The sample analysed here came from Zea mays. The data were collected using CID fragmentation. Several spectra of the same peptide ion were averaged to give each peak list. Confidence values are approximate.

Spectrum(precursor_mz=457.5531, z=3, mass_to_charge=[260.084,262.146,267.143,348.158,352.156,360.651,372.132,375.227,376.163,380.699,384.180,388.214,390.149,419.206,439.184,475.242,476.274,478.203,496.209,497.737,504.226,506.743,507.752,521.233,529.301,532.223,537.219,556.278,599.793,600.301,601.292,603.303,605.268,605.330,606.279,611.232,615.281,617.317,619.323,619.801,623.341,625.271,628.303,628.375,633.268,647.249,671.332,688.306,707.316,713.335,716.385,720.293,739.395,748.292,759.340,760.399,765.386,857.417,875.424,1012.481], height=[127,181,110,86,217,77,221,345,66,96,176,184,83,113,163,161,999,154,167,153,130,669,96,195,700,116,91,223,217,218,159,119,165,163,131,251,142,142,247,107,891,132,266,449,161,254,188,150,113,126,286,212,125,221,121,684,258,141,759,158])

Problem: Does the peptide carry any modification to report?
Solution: Modifications to report: none.

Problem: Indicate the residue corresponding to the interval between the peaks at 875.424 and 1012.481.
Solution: The separation is 137.057, consistent with histidine (H) at residue mass 137.059.

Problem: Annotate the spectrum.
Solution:
260.084 b3
262.146 y2
352.156 int(VHD)
375.227 y3
380.699 y6^2
390.149 int(HDH)
419.206 y11^3
439.184 int(SVHD)
476.274 y4
478.203 b5-H2O
496.209 b5
497.737 y8-H2O^2
506.743 y8^2
537.219 int(HDHF)
556.278 y9^2
599.793 y10^2
600.301 y10^2+i
605.330 y5-H2O
611.232 b6
623.341 y5
628.303 y11^2
720.293 a7
748.292 b7
760.399 y6
857.417 y7-H2O
875.424 y7
1012.481 y8

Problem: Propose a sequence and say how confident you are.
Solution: DGSVHDHFTISR (near certain)